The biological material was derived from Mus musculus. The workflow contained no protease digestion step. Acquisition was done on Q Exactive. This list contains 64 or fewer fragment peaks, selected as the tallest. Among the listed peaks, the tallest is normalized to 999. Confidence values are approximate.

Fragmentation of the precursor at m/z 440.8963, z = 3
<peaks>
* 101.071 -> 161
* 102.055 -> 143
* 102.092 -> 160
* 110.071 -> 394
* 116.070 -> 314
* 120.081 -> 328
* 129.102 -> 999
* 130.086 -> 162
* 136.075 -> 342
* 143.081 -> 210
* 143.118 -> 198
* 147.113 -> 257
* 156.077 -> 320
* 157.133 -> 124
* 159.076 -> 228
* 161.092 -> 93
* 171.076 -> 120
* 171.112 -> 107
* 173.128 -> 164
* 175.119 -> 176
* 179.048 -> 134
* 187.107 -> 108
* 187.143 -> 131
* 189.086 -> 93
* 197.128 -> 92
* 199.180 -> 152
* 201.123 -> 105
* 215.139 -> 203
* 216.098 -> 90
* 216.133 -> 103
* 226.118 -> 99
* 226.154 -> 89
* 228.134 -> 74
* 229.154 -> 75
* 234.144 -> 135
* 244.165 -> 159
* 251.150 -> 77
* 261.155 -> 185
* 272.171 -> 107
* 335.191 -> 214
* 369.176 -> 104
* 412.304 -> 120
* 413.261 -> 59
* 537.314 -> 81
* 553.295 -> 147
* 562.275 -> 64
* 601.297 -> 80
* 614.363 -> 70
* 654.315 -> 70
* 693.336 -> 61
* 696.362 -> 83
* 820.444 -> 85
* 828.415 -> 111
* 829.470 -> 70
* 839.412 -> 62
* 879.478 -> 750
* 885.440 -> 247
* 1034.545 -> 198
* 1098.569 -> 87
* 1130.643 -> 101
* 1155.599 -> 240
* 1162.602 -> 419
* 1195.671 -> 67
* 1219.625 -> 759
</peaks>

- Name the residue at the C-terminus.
  The residue is lysine (K).

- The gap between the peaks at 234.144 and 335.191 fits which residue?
  Spacing 101.047 -> threonine (T), residue mass 101.048.

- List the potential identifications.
  TGGAVDRLTDTSK
How sure: firm

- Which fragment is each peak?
  y1-H2O at 129.102; y1-NH3 at 130.086; y1 at 147.113; b2 at 159.076; b3 at 216.098; y2-H2O at 216.133; internal GAV at 228.134; y2 at 234.144; y3 at 335.191; y10++ at 553.295; y7 at 820.444; y9 at 1034.545; y11 at 1162.602; y12 at 1219.625

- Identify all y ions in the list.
  y1, y2, y3, y7, y9, y10, y11 and y12.

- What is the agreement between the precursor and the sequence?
  From the calculated m/z, 440.8966, an error of -0.8 ppm follows.